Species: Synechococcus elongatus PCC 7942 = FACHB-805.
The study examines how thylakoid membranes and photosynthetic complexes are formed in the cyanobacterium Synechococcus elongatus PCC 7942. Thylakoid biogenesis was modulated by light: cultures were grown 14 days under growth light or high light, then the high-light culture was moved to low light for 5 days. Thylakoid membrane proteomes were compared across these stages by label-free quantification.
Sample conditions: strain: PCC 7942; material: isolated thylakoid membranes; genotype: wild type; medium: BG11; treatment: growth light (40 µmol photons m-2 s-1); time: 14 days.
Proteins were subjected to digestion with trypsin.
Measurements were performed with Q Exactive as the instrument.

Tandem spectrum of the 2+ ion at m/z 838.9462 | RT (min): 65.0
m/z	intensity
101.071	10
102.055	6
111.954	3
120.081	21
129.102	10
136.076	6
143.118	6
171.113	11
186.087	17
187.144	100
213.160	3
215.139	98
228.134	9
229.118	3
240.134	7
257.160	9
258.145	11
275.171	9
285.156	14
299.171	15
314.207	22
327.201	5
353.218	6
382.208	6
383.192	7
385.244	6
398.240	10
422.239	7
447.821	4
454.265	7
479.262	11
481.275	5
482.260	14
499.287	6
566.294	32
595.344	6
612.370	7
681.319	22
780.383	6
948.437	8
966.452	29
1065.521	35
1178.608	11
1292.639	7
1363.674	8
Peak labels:
y2 275.171
y3 422.239
y4 479.262
y5 566.294
y6 681.319
y7 780.383
y9 966.452
y10 1065.521
y11 1178.608
y12 1292.639
y13 1363.674
b2 215.139
b3 314.207
b4 385.244
b5 499.287
b6 612.370
y1-H2O 129.102
y2-H2O 257.160
y2-NH3 258.145
y9-H2O 948.437
b5-H2O 481.275
b5-NH3 482.260
b6-NH3 595.344
a2 187.144
internal VA-CO 143.118
internal VA 171.113
internal AN 186.087
internal LV 213.160
internal NL 228.134
internal VE 229.118
internal VAN 285.156
internal ANL 299.171
internal NLV 327.201
internal LVAN 398.240
imm. Q 101.071
imm. E 102.055
imm. F 120.081
Interpretation: TLVANLVEGVDSGFQK
Posterior probability: 99%
Alternatives: none found
Elemental formula: C74H121N19O25
Cleavages seen: 12 of 15
Protein's organism: Synechococcus elongatus
Observed mass: 1675.878 Da
Order not shown by the fragments: T1-L2, E8-G9, Q15-K16